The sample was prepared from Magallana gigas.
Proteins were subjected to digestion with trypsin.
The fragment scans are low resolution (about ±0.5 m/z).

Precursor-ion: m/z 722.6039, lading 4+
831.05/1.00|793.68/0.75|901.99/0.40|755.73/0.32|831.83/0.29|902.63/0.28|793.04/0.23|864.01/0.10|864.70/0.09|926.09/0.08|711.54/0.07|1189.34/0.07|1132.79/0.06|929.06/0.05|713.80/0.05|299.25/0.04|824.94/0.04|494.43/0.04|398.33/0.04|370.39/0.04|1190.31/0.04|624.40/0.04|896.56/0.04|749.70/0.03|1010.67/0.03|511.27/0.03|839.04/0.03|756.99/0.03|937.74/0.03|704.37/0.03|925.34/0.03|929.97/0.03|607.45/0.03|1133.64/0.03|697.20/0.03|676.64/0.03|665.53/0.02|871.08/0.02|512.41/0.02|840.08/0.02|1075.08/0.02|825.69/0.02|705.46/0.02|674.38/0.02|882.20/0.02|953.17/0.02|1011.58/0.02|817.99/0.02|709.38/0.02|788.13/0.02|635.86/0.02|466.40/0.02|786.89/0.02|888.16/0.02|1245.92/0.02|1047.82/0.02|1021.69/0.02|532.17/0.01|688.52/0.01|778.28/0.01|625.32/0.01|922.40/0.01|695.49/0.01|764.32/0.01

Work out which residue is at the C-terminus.
The residue is lysine (K).

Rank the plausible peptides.
LANVILDEDEVYHVLTQFDHNMSGK
Probability correct: 99%

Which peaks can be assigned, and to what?
831.05 y21+++
901.99 y23+++
755.73 y19+++
793.04 y20+++
864.01 y22+++
1189.34 y20++
1132.79 y19++
299.25 b3
494.43 b5-NH3
398.33 b4
624.40 b6
1010.67 y17++
511.27 b5
839.04 y14++
607.45 b6-NH3
1075.08 y18++
625.32 b6 isotope

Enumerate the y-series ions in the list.
y14, y17, y18, y19, y20, y21, y22 and y23.